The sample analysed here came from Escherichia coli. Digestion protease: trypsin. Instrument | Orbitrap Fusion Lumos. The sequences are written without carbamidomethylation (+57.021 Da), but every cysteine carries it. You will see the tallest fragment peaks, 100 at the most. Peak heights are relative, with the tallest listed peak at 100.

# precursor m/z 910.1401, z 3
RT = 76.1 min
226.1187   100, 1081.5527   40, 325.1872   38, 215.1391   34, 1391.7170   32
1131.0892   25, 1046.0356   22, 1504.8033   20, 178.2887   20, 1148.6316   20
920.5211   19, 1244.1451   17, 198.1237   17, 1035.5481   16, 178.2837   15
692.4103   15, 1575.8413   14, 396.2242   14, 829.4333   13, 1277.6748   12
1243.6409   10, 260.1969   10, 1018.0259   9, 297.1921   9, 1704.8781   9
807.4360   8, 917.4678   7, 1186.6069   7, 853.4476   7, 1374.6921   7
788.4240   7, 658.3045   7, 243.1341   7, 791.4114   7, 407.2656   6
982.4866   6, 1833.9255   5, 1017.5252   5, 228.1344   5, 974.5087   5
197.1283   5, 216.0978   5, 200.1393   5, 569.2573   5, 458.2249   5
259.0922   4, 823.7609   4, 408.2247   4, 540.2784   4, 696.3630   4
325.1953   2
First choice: EIPQVAGSLEEALNELDLDREFLK (high)
Modified residues: none
Molecular formula: C120H194N30O42
Theoretical neutral mass: 2727.3967 Da
Precursor error: +0.7 ppm
Bond coverage: 18 of 23
Protein match: Glutamine synthetase (glnA, P0A9C7)
Residues: 407-430
Protein's organism: Escherichia coli
Precursor neutral mass: 2727.398 Da
Peaks accounted for: 226.1187 (PQ internal); 1081.5527 (y19++); 325.1872 (PQV internal); 215.1391 (a2+); 1391.7170 (y11+); 1131.0892 (y20++); 1046.0356 (y18++); 1504.8033 (y12+); 1148.6316 (y9+); 920.5211 (y7+); 1244.1451 (y22++ isotope); 198.1237 (PQ-CO internal); 1035.5481 (y8+); 692.4103 (y5+); 1575.8413 (y13+); 396.2242 (PQVA internal); 829.4333 (y22+++); 1277.6748 (y10+); 1243.6409 (y22++); 260.1969 (y2+); 1018.0259 (y17++ isotope); 1704.8781 (y14+); 807.4360 (y6+); 917.4678 (y15++); 1186.6069 (y21-NH3++); 1374.6921 (y11-NH3+); 788.4240 (y13++); 243.1341 (b2+); 407.2656 (y3+); 1833.9255 (y15+); 1017.5252 (y17++); 228.1344 (QV internal); 216.0978 (AGS internal); 200.1393 (QV-CO internal); 259.0922 (EE internal); 540.2784 (PQVAGS internal); 696.3630 (y11++)